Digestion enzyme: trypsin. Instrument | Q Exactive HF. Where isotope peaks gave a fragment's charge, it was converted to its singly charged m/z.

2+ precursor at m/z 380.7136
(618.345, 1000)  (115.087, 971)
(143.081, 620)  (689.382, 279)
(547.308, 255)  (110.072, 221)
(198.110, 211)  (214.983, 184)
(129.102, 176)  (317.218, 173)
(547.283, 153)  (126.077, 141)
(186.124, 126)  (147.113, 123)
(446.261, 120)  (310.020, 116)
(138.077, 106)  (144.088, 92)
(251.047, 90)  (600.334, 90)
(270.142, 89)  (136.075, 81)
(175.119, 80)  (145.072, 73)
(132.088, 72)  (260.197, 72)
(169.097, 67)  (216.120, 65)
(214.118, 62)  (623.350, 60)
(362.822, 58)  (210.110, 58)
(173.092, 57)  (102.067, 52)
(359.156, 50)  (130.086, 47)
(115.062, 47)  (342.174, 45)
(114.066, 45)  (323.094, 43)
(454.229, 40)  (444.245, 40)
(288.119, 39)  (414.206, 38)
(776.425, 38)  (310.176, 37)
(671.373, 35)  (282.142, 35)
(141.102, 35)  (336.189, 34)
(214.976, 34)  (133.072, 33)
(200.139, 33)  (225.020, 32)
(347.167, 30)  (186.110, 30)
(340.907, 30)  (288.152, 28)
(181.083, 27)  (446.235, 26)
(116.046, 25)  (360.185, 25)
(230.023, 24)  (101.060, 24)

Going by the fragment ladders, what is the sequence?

Neutral mass 759.413 Da (precursor m/z 380.7136, 2+).

y ions: C-terminus first, starting mass water plus a proton (19.018):
y1 147.113: +128.095 = K
y2 260.197: +113.084 = L/I
y3 317.218: +57.021 = G
y4 446.261: +129.043 = E
y5 547.308: +101.047 = T
y6 618.345: +71.037 = A
y7 689.382: +71.037 = A
From the final y ion to the whole peptide (MH+): 71.04 = A

Reading from the N-terminal end, the b series starts at a proton (1.007):
b2 143.081: +142.074 = maybe A + A
b3 214.118: +71.037 = A

Peptide: AAATEGLK | calculated mass: 759.413 Da. The steps do not tell L from I, so the letters chosen there are not shown by the ladders.

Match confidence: secure, 99%
Peak labels: 618.345 (y6); 115.087 (a2); 143.081 (b2); 689.382 (y7); 547.308 (y5); 129.102 (y1-H2O); 317.218 (y3); 186.124 (a3); 147.113 (y1); 446.261 (y4); 600.334 (y6-H2O); 260.197 (y2); 214.118 (b3); 173.092 (internal AT); 359.156 (internal ATEG); 130.086 (y1-NH3); 288.119 (internal TEG); 671.373 (y7-H2O); 336.189 (y7-H2O²⁺)